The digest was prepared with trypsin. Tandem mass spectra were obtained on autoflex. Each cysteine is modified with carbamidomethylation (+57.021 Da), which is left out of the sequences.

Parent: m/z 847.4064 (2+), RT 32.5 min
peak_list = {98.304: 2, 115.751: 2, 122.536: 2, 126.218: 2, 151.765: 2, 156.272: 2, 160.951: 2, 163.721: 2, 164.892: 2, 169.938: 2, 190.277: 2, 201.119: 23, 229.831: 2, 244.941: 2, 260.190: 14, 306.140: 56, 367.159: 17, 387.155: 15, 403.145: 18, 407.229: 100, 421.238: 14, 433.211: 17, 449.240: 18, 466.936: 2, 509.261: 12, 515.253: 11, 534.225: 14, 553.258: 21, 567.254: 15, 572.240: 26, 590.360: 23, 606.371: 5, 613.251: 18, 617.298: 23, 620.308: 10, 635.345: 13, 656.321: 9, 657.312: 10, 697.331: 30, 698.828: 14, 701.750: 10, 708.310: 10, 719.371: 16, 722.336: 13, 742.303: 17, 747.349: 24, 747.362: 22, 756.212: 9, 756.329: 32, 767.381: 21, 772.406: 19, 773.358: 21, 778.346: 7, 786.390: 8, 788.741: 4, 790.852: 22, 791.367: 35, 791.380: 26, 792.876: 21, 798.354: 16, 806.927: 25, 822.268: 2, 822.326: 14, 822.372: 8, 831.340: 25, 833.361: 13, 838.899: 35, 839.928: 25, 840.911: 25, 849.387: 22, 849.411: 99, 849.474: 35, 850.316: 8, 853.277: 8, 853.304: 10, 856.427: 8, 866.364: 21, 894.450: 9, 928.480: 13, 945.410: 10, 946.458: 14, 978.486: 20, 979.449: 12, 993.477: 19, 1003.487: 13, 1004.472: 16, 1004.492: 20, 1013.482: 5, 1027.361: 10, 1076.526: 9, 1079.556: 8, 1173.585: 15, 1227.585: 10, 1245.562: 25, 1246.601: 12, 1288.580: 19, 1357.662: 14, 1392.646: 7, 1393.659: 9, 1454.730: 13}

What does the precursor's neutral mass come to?
1692.798 Da = 2 × (m/z − 1.00728).

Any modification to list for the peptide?
No.

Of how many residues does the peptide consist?
Number of residues: 16.

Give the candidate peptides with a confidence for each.
LSTFGNAGSSHLDYPK
ID confidence: very strong

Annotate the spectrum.
y(3) 407.229
y(5) 635.345
y(6) 772.406
y(8) 946.458
y(9) 1003.487
y(12) 1245.562
y(13) 1392.646
y(14)²⁺ 747.349
b(4) 449.240
b(6) 620.308
y(12)-H2O 1227.585
precursor-NH3²⁺ 838.899
y(13) 13C 1393.659

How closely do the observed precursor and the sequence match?
Calculated m/z 847.4127 implies an error of -7.4 ppm.

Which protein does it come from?
Cell cycle checkpoint protein RAD1 (RAD1, O60671), residues 190 to 205.

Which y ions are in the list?
y3, y5, y6, y8, y9, y12, y13 and y14.

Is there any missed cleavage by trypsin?
Zero missed sites.